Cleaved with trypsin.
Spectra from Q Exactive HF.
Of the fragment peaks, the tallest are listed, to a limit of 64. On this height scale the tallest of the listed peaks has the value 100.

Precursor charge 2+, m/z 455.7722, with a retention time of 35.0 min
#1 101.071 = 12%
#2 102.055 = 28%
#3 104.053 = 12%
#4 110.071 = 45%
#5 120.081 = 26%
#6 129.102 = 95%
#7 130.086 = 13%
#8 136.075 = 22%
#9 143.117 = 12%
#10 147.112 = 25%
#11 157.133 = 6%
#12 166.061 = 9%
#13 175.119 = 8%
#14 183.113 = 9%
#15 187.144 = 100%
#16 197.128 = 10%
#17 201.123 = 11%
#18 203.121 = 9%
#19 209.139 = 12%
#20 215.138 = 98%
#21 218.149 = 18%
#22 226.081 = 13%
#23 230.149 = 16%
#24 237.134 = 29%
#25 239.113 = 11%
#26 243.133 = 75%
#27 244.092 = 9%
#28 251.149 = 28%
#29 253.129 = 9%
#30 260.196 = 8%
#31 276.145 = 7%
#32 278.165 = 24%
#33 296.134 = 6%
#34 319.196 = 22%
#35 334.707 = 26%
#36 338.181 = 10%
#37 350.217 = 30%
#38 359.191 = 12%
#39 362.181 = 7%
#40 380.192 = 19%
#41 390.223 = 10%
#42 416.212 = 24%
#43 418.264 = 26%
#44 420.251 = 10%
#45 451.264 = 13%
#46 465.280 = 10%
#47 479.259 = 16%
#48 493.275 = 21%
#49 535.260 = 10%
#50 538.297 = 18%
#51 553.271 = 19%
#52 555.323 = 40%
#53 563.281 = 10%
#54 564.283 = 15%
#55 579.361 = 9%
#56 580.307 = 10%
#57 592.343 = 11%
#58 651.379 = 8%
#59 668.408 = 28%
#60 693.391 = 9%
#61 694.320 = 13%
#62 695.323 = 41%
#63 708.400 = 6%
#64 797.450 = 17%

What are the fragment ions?
218.149 y2 +KA; 319.196 y3 +T; 418.264 y4 +V; 555.323 y5 +H; 278.165 y5++; 668.408 y6 +I; 334.707 y6++; 797.450 y7 +E; 243.133 b2 +LE; 493.275 b4 +IH; 592.343 b5 +V; 693.391 b6 +T; 201.123 y2-NH3; 538.297 y5-NH3; 651.379 y6-NH3; 390.223 y7-H2O++; 215.138 a2; 465.280 a4; 338.181 internal HVT; 350.217 internal IHV; 362.181 internal EIH-H2O; 380.192 internal EIH; 451.264 internal IHVT; 479.259 internal EIHV; 102.055 imm(E); 110.071 imm(H)

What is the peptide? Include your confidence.
1. LEIHVTKA (prob. 99%)

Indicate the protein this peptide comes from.
Cytolysin tenebrosin-B (P30834, Actinia tenebrosa), residues 207 to 214; the same sequence is also encoded elsewhere (other genes: 3).

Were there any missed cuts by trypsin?
1 skipped, after K7.